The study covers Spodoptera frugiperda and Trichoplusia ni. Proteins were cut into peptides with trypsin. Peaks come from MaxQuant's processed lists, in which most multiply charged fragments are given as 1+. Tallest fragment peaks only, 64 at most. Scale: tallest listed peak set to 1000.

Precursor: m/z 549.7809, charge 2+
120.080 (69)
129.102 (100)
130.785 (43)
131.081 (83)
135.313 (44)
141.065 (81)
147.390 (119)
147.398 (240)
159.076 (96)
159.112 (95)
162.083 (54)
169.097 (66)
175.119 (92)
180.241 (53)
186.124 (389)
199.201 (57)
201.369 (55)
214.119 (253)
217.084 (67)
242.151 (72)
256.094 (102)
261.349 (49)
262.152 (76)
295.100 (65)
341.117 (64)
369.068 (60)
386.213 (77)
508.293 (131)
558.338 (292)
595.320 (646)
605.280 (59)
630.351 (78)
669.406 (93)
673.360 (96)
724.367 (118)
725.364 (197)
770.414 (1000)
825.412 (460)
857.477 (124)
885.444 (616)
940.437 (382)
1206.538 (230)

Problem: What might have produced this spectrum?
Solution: NVDPDLAAQR
Conf.: 99%
Close rivals: none close

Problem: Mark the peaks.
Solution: y1 = 175.119, a2 = 186.124, b2 = 214.119, y5 = 558.338, y6 = 673.360, y7 = 770.414, y8 = 885.444

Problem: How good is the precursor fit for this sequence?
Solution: theoretical_mz=549.7805; error=+0.6 ppm.